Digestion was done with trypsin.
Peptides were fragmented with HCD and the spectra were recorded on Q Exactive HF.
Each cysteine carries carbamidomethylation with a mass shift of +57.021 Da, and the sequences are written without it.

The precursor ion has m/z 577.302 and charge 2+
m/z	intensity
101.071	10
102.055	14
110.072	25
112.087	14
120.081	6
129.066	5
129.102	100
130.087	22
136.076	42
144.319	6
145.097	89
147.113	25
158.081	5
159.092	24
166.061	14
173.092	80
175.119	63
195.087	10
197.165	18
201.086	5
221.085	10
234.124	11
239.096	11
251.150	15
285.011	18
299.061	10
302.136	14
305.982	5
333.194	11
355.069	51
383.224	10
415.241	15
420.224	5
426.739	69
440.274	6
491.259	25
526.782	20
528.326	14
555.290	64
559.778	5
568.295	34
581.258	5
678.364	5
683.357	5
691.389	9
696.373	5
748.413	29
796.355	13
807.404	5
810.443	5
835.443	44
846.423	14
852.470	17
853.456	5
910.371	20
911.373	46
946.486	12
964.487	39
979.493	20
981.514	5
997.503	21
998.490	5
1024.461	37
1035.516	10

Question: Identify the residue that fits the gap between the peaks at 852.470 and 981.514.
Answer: The observed gap, 129.044, agrees with the residue mass of glutamate (E), 129.043.

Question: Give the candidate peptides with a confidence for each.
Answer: TAESGYLTRR (prob. 99%)

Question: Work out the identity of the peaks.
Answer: y1 (175.119), y6++ (383.224), y7 (852.470), y7++ (426.739), y8 (981.514), y8++ (491.259), y9++ (526.782), b2 (173.092), b3 (302.136), b9 (979.493), y3-NH3 (415.241), y4-NH3 (528.326), y5-NH3 (691.389), y6-NH3 (748.413), y7-NH3 (835.443), y8-NH3 (964.487), y9-NH3 (1035.516), a2 (145.097), prec-H2O++ (568.295), internal AE (201.086), imm. E (102.055), imm. R-NH3 (112.087), imm. Y (136.076)